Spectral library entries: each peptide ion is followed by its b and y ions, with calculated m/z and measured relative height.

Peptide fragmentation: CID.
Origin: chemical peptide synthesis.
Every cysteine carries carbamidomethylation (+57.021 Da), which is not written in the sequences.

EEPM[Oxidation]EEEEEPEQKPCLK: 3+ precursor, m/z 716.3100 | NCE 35
500.2682	54	y8(2+)
503.1806	8	b4
564.7896	15	y9(2+)
632.2232	23	b5
693.8321	46	y11(2+)
758.3534	38	y12(2+)
822.8747	38	y13(2+)
944.9188	100	y15(2+)

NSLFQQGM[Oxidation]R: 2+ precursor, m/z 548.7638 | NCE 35
315.1663	62	b3
318.1501	2	y5(2+)
322.1544	5	y2
379.1758	31	y3
391.6843	9	y6(2+)
448.2263	43	y7(2+)
462.2347	20	b4
491.7424	21	y8(2+)
507.2344	43	y4
590.2933	8	b5
635.2930	74	y5
718.3519	14	b6
775.3734	2	b7
782.3614	100	y6
895.4454	28	y7
922.4088	5	b8

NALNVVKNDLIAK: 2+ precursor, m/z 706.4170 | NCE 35
218.1499	16	y2
299.1714	24	b3
331.2340	9	y3
370.2267	1	b7(2+)
413.2143	16	b4
444.3181	35	y4
484.7616	10	b9(2+)
500.3135	3	y9(2+)
512.2827	32	b5
541.3036	8	b10(2+)
557.3350	34	y10(2+)
559.3450	8	y5
597.8457	4	b11(2+)
611.3511	16	b6
613.8770	73	y11(2+)
633.3643	2	b12(2+)
649.3956	21	y12(2+)
673.3879	46	y6
739.4461	3	b7
801.4828	58	y7
853.4890	6	b8
900.5513	100	y8
968.5160	47	b9
999.6197	38	y9
1081.6000	27	b10
1113.6626	62	y10
1194.6841	29	b11
1226.7467	9	y11
1265.7212	19	b12

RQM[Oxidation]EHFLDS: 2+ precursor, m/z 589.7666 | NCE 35
221.0768	2	y2
285.1670	1	b2
334.1609	1	y3
349.6556	23	b5(2+)
423.1898	62	b6(2+)
432.2024	2	b3
447.6867	6	y7(2+)
479.7318	41	b7(2+)
481.2293	4	y4
511.7160	1	y8(2+)
537.2453	100	b8(2+)
561.2449	6	b4
618.2882	2	y5
698.3039	23	b5
845.3723	9	b6
958.4564	1	b7

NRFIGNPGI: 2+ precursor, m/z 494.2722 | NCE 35
271.1513	5	b2
286.1761	100	y3
351.6877	2	b6(2+)
400.2191	14	y4
418.2197	4	b3
428.7249	76	b8(2+)
437.2507	6	y8(2+)
457.2405	19	y5
531.3038	27	b4
570.3246	3	y6
588.3253	6	b5
702.3682	94	b6
717.3930	6	y7
856.4424	13	b8

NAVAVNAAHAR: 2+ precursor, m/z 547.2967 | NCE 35
175.1190	3	y1
186.0873	11	b2
285.1557	6	b3
356.1928	15	b4
369.7039	7	y7(2+)
383.2150	15	y3
405.2225	2	y8(2+)
424.7223	2	b9(2+)
454.2521	40	y4
455.2613	13	b5
460.2408	5	b10(2+)
490.2752	4	y10(2+)
525.2892	97	y5
569.3042	11	b6
639.3322	4	y6
640.3413	3	b7
711.3784	6	b8
738.4006	100	y7
809.4377	3	y8
848.4373	1	b9
908.5061	9	y9
919.4744	9	b10

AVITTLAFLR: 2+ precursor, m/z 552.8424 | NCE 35
171.1128	11	b2
175.1190	7	y1
284.1969	19	b3
288.2030	21	y2
385.2445	18	b4
411.2476	3	y7(2+)
435.2714	77	y3
467.7896	98	y8(2+)
486.2922	21	b5
506.3085	100	y4
517.3239	19	y9(2+)
599.3763	40	b6
619.3926	55	y5
670.4134	47	b7
720.4403	52	y6
817.4818	12	b8
821.4880	78	y7
930.5659	15	b9
934.5720	69	y8

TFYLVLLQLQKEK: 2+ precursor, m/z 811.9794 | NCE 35
249.1234	10	b2
276.1554	5	y2
387.2294	2	y6(2+)
404.2504	10	y3
412.1867	28	b3
443.7715	2	y7(2+)
500.3135	2	y8(2+)
525.2708	19	b4
532.3090	11	y4
549.8477	6	y9(2+)
606.3897	31	y10(2+)
624.3392	17	b5
645.3930	24	y5
674.4054	3	b11(2+)
687.9214	62	y11(2+)
737.4232	20	b6
738.9267	8	b12(2+)
761.4556	6	y12(2+)
773.4516	41	y6
850.5073	12	b7
886.5356	71	y7
978.5659	7	b8
999.6197	100	y8
1091.6499	17	b9
1098.6881	48	y9
1211.7722	20	y10
1219.7085	4	b10
1347.8035	1	b11
1374.8356	10	y11
1476.8461	16	b12

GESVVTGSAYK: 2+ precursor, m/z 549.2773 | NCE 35
187.0713	14	b2
274.1034	8	b3
310.1761	10	y2
373.1718	19	b4
381.2133	6	y3
456.2453	18	y9(2+)
468.2453	12	y4
472.2402	29	b5
525.2667	55	y5
573.2878	26	b6
626.3144	74	y6
630.3093	7	b7
717.3414	4	b8
725.3828	100	y7
788.3785	5	b9
824.4512	17	y8
911.4833	44	y9
951.4418	16	b10